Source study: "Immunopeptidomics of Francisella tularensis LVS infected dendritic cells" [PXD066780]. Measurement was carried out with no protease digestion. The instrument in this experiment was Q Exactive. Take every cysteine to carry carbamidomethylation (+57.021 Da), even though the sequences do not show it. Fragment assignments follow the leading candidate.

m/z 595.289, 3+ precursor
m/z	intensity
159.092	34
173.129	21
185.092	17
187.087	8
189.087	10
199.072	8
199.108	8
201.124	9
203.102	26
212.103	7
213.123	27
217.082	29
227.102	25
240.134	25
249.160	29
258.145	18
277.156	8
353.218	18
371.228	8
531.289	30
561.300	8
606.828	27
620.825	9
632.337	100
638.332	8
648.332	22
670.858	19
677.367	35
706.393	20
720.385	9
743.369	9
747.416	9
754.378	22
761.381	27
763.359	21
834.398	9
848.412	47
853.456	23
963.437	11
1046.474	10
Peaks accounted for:
- y5, 632.337
- y7, 848.412
- imm W, 159.092
- y4, 531.289
- int. LY-CO, 249.160
- int. TD, 217.082
- y6, 761.381
- b2-H2O, 240.134
- b2, 258.145
- b3-H2O, 353.218
- y8, 963.437
- int. TD-CO, 189.087
- y9-H2O, 1046.474
- y6-H2O, 743.369
- b3, 371.228
- int. TD-H2O, 199.072
- int. LY, 277.156
Suggested sequence: EKLYWTDSETNRIE
Confidence: 0.99
Calculated monoisotopic mass: 1782.8424 Da; Bonds covered: 7 of 13; Source protein: Low-density lipoprotein receptor-related protein 6 (Lrp6, O88572); Protein positions: 107-120; Measured neutral mass: 1782.845 Da; Residues whose order the peaks leave open: E1-K2, Y4-T6, N11-E14